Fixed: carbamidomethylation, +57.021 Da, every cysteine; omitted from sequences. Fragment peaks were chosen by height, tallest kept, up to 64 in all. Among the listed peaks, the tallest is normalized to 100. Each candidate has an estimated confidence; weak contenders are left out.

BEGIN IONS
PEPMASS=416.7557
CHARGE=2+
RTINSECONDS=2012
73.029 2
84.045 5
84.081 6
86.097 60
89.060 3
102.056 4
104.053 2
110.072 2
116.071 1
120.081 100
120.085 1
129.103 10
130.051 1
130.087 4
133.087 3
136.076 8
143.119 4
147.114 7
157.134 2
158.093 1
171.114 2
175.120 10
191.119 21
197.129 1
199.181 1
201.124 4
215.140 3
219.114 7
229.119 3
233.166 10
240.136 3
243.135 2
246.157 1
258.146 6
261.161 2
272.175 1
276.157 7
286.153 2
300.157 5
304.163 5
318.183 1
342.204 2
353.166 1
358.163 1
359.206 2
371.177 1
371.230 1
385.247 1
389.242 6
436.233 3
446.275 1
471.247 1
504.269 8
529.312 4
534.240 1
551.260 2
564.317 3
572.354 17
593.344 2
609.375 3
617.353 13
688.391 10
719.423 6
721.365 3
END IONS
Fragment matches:
ion	m/z
imm Q-NH3	84.045
imm L/I	86.097
imm F	120.081
y1-NH3	158.093
y1	175.120
a2	233.166
b2	261.161
y2-NH3	286.153
b3	318.183
y5	572.354
y6	719.423
Proposed sequence: IFGVLQR - 75%; alternatively anything else - 25%

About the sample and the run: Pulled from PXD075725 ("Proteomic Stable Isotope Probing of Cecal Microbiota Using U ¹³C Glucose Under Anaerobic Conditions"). Sample conditions: organism: mouse cecal microbiota; treatment: 100% U-13C glucose labelling; medium: deoxygenated M9 medium with 0.3 g/L sodium thioglycolate; setting: anaerobic incubation. The protease used was trypsin. The mass spectrometer used was Orbitrap Fusion Lumos, with HCD as the fragmentation method.